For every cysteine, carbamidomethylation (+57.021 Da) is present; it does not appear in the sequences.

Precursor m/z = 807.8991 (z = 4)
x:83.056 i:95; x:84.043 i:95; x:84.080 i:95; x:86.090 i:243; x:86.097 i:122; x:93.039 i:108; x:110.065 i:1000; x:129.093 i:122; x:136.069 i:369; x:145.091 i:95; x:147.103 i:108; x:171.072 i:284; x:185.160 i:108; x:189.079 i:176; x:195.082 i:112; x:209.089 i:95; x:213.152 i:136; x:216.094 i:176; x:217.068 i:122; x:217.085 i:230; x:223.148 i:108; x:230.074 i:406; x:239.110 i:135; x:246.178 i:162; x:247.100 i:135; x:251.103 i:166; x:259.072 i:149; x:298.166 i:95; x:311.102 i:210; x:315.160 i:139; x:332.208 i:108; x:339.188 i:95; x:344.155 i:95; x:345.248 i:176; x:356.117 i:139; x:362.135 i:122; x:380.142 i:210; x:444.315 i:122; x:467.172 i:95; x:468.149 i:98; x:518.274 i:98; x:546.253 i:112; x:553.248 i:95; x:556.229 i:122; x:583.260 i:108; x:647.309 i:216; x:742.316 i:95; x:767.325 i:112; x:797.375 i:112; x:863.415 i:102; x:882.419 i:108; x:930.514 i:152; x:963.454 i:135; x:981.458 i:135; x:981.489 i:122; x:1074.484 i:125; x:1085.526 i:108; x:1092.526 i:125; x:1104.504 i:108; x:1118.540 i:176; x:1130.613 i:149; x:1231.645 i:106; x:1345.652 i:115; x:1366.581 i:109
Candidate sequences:
1. TDYM(ox)EPVTHTESGTAHIVLAEGDNSIVVVK (very likely)
PTMs: oxidation on M4 | Calculated mass: 3227.5656 Da | Backbone bonds with an ion: 8 of 29 | Species: Bacillus subtilis
Explained peaks:
217.085 → b2
380.142 → b3
345.248 → y3
246.178 → y2
930.514 → y9
1130.613 → y11
362.135 → b3-H2O
86.097 → imm(L/I)
444.315 → y4
1085.526 → b20(2+)
84.080 → imm(K-NH3)
84.043 → imm(E-H2O)

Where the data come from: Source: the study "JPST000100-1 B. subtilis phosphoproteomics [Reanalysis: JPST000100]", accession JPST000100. Source species: Bacillus subtilis. Recorded for this sample: extract: phosphopeptide enrichment. Proteins were proteolysed with trypsin. Instrument: TripleTOF 5600.